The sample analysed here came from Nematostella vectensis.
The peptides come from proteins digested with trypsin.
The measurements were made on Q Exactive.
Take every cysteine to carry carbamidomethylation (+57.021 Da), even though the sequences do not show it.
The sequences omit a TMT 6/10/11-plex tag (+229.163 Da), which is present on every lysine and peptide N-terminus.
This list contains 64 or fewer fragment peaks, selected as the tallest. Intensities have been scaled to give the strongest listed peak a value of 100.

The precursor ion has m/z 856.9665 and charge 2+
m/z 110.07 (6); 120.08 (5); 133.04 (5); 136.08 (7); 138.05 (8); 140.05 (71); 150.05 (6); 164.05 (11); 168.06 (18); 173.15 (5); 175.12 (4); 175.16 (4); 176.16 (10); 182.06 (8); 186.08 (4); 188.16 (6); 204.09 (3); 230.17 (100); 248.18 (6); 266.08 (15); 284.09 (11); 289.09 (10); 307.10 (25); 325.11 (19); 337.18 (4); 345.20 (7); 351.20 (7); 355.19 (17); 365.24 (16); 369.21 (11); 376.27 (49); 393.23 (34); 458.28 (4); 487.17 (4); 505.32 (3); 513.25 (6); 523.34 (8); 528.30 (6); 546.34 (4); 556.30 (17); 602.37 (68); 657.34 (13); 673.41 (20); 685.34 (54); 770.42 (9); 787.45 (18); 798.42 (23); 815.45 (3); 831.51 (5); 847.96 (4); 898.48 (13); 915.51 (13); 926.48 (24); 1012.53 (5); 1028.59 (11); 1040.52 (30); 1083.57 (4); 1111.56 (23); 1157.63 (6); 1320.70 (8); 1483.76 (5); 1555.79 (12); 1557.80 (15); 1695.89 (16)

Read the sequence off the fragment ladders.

With a charge of 2+, the precursor at m/z 856.9665 amounts to 1711.918 Da as a neutral molecule.

y ions in order from the C-terminus, measured from water plus a proton (19.018):
y1 376.27: +357.25 = K(+229.16)
y2 505.32: +129.05 = E
y3 602.37: +97.05 = P
y4 673.41: +71.04 = A
y5 787.45: +114.04 = N
y6 915.51: +128.06 = Q
y7 1028.59: +113.08 = L/I
y8 1157.63: +129.04 = E
y9 1320.70: +163.07 = Y
From the last y ion to the intact peptide (MH+): 392.23 = Y with the terminal +229.16

b series read N-terminus first; origin at a proton (1.007):
b1 393.23: +392.22 = Y with the terminal +229.16
b2 556.30: +163.07 = Y
b3 685.34: +129.04 = E
b4 798.42: +113.08 = L/I
b5 926.48: +128.06 = Q
b6 1040.52: +114.04 = N
b7 1111.56: +71.04 = A
End of the b ladder to MH+ - H2O: 583.36 = a stretch of undetermined residues

The peptide comes out as YYEIQNAPEK, calculated mass 1711.919 Da. The mass differences alone cannot distinguish L from I.

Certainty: very high
Fragment assignments: 136.08 -> Y immonium | 230.17 -> whole tag | 365.24 -> a1 | 376.27 -> y1 | 393.23 -> b1 | 505.32 -> y2 | 528.30 -> a2 | 556.30 -> b2 | 602.37 -> y3 | 657.34 -> a3 | 673.41 -> y4 | 685.34 -> b3 | 770.42 -> y5-17 | 787.45 -> y5 | 798.42 -> b4 | 847.96 -> precursor-18(2+) | 898.48 -> y6-17 | 915.51 -> y6 | 926.48 -> b5 | 1012.53 -> a6 | 1028.59 -> y7 | 1040.52 -> b6 | 1083.57 -> a7 | 1111.56 -> b7 | 1157.63 -> y8 | 1320.70 -> y9